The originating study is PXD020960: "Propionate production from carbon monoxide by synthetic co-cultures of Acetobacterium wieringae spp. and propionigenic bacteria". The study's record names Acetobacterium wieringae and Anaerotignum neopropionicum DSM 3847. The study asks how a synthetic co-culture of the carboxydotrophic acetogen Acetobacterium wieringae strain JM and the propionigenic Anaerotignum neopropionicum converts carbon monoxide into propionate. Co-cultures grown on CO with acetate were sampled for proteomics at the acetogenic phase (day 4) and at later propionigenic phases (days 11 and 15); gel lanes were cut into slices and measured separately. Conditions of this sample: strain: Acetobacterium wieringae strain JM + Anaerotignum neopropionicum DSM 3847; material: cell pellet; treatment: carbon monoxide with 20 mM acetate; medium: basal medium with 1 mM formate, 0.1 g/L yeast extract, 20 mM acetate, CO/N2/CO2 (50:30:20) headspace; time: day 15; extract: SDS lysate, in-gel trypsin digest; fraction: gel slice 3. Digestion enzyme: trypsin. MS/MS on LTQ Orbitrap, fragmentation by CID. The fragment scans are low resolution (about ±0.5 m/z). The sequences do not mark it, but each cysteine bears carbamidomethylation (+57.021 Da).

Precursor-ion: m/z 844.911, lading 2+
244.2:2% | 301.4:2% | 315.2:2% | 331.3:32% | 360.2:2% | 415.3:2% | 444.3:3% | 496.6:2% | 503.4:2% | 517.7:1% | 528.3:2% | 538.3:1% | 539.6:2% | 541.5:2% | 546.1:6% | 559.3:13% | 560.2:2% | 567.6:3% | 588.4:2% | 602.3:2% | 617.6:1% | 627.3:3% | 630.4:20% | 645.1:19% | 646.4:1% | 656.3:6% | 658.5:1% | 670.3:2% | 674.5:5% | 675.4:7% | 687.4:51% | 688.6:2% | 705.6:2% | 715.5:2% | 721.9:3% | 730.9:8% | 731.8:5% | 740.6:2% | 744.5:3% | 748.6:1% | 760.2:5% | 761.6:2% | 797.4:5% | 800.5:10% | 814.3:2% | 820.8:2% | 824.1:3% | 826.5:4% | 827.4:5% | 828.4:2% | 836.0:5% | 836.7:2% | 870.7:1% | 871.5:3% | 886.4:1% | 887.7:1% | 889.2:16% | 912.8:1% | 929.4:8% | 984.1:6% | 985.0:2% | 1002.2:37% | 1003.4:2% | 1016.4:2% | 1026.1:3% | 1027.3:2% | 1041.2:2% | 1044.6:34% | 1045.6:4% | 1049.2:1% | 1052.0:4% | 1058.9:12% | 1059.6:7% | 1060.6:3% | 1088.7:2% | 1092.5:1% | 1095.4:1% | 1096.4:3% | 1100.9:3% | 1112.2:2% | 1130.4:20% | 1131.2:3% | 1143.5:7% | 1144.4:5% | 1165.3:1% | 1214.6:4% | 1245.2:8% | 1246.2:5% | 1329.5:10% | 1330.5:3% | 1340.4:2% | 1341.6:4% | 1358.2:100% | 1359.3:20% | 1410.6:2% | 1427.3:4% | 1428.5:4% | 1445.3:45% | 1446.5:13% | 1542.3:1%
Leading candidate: DIMDAVDEIGADISPK (prob. 99%)
PTMs: none | Calculated monoisotopic mass: 1687.7975 Da | Intensity explained: 73% | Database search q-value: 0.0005 | Protein: Aminopyrimidine aminohydrolase (tenA, A0A136WI61) | Protein positions: 176-191 | Order taken from the database: D1-I2, P15-K16
Fragment ions:
m/z 244.2: y2
m/z 331.3: y3
m/z 360.2: b3
m/z 444.3: y4
m/z 528.3: b5-H2O
m/z 546.1: b5
m/z 559.3: y5
m/z 560.2: y5 13C
m/z 627.3: b6-H2O
m/z 630.4: y6
m/z 645.1: b6
m/z 687.4: y7
m/z 730.9: y14^2
m/z 760.2: b7
m/z 800.5: y8
m/z 836.0: precursor-H2O^2
m/z 889.2: b8
m/z 929.4: y9
m/z 1002.2: b9
m/z 1044.6: y10
m/z 1045.6: y10 13C
m/z 1130.4: b11
m/z 1143.5: y11
m/z 1144.4: y11 13C
m/z 1214.6: y12
m/z 1329.5: y13
m/z 1330.5: y13 13C
m/z 1358.2: b13
m/z 1359.3: b13 13C
m/z 1445.3: b14
m/z 1446.5: b14 13C